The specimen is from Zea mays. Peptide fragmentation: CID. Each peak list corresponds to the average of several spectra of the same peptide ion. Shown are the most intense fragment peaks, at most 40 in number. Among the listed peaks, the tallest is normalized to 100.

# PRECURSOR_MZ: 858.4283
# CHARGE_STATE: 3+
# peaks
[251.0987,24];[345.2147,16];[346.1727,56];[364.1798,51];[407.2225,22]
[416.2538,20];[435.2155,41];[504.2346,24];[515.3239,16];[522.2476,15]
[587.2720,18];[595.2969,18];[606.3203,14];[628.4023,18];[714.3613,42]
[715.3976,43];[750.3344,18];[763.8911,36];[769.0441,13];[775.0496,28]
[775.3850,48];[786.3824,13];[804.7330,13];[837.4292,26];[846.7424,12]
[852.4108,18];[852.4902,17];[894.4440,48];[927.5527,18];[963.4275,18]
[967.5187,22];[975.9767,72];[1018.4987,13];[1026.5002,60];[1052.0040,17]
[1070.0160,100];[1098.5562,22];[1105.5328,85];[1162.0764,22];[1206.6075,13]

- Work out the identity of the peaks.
  y3 +GLR = 345.2147, y4 +A = 416.2538, y5 +V = 515.3239, y6 +L = 628.4023, y8 +SH = 852.4902, y9 +N(+0.98) = 967.5187, y10 +M = 1098.5562, y11^2 +L = 606.3203, y13^2 +TD = 714.3613, y14^2 +V = 763.8911, y15^2 +F = 837.4292, y16^2 +N = 894.4440, y17^2 +Y = 975.9767, y18^2 +T = 1026.5002, y19^2 +S = 1070.0160, y20^2 +A = 1105.5328, y21^2 +I = 1162.0764, y21^3 = 775.0496, b2 +YS = 251.0987, b3 +I = 364.1798, b4 +A = 435.2155, b5 +S = 522.2476, b3-18 = 346.1727, b5-18 = 504.2346, a4 = 407.2225, precursor-18^3 = 852.4108, y21^3 M+1 = 775.3850

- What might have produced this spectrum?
  YSIASTYNFVTDLMN(+0.98)SHLVAGLR - firm